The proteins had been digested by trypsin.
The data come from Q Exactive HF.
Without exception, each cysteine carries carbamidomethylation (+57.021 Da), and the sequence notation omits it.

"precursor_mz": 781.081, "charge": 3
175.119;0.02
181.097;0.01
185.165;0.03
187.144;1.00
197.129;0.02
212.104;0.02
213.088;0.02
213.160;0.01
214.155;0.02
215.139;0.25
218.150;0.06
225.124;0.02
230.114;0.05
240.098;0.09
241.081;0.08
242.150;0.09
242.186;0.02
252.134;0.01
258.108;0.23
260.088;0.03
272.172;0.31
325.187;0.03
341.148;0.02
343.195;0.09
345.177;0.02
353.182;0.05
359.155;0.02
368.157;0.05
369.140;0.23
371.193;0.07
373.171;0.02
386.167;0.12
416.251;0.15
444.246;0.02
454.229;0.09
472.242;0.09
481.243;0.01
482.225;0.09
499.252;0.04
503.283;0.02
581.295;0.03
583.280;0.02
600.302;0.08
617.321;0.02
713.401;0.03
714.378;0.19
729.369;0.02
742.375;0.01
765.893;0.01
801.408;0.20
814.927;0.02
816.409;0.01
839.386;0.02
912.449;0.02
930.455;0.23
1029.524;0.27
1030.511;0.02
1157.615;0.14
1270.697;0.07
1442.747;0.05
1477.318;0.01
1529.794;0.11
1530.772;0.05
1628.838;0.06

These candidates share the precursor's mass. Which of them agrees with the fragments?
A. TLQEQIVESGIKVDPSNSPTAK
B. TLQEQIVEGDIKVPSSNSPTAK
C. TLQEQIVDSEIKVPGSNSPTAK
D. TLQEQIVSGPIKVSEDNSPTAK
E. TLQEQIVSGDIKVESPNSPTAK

E, which is TLQEQIVSGDIKVESPNSPTAK.

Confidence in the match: confident
Annotated peaks: {"y2 +AK": 218.150, "y4 +PT": 416.251, "y5 +S": 503.283, "y6 +N": 617.321, "y7 +P": 714.378, "y8 +S": 801.408, "y9 +E": 930.455, "y10 +V": 1029.524, "y11 +K": 1157.615, "y12 +I": 1270.697, "y14 +GD": 1442.747, "y15 +S": 1529.794, "y16 +V": 1628.838, "y16^2": 814.927, "b2 +TL": 215.139, "b3 +Q": 343.195, "b4 +E": 472.242, "b5 +Q": 600.302, "y9-H2O": 912.449, "b2-H2O": 197.129, "b3-H2O": 325.187, "b4-H2O": 454.229, "b5-NH3": 583.280, "a2": 187.144, "a4": 444.246, "internal-IV-CO": 185.165, "internal-PN": 212.104, "internal-IV": 213.160, "internal-LQ-CO": 214.155, "internal-QE-CO": 230.114, "internal-QE-H2O": 240.098, "internal-LQ": 242.150, "internal-IK": 242.186, "internal-QE": 258.108, "internal-SGD": 260.088, "internal-LQE-H2O": 353.182, "internal-VSGD": 359.155, "internal-QEQ-H2O": 368.157, "internal-LQE": 371.193, "internal-SGDI": 373.171, "internal-QEQ": 386.167, "internal-LQEQ": 499.252}